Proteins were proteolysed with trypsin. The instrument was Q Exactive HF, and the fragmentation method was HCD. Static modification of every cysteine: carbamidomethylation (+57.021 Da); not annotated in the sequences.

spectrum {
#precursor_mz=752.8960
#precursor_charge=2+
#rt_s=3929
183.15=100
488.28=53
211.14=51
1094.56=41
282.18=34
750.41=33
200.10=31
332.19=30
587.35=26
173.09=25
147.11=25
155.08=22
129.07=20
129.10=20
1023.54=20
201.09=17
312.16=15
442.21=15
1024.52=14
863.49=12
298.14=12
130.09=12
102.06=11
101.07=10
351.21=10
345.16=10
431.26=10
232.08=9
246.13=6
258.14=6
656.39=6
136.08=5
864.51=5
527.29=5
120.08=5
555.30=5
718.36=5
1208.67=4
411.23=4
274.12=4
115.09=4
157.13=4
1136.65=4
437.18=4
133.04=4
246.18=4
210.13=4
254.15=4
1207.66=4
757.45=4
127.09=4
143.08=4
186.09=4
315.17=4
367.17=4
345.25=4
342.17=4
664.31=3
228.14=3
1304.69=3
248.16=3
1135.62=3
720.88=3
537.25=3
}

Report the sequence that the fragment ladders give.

The precursor appears at m/z 752.8960 with charge 2+; its neutral mass is 1503.777 Da.

y ladder (C-terminus first), start = water + proton (19.018):
y1 147.11: +128.09 = K
y3 332.19: +185.08 = maybe A + N, or G + Q; order not shown
y4 431.26: +99.07 = V
y5 488.28: +57.02 = G
y6 587.35: +99.07 = V
y7 750.41: +163.06 = Y
y8 863.49: +113.08 = L/I
y9 1023.54: +160.05 = C(+57.02)
y10 1094.56: +71.02 = A
y11 1207.66: +113.10 = L/I
Mass difference, last y ion to MH+: 297.12 = residues not identified by this step

b-ion ladder, read starting at the N-terminus, from a single proton (1.007):
b2 201.09: +200.08 = maybe A + E; order not shown
b3 298.14: +97.05 = P
b4 411.23: +113.09 = L/I

These singly charged ions give only part of the sequence: (200.08 Da)PLACLYVGV(185.08 Da)K. Leu and Ile weigh the same, so both are written L.

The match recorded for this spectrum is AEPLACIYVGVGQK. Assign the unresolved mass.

AE weighs 200.080, for the gap of 200.08.
GQ weighs 185.080, for the gap of 185.08.
Calculated mass 1503.776 Da; observed 1503.777 Da.

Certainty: almost certain, 99%
Labelled peaks: {"Q immonium": 101.07, "E immonium": 102.06, "y(1)-18": 129.10, "y(1)-17": 130.09, "C(cam) immonium": 133.04, "Y immonium": 136.08, "y(1)": 147.11, "a(2)": 173.09, "internal PL-28": 183.15, "internal GQ": 186.09, "b(2)": 201.09, "internal PL": 211.14, "internal AC": 232.08, "internal CI-28": 246.13, "y(2)-17": 258.14, "internal CI": 274.12, "internal PLA": 282.18, "b(3)": 298.14, "y(3)-17": 315.17, "y(3)": 332.19, "internal GVGQ": 342.17, "internal LAC": 345.16, "b(4)": 411.23, "y(4)": 431.26, "internal CIY": 437.18, "internal PLAC": 442.21, "y(5)": 488.28, "internal PLACI": 555.30, "y(6)": 587.35, "internal PLACIY": 718.36, "y(7)": 750.41, "y(8)": 863.49, "y(9)": 1023.54, "y(10)": 1094.56, "y(11)": 1207.66, "y(11) M+1": 1208.67, "y(12)": 1304.69}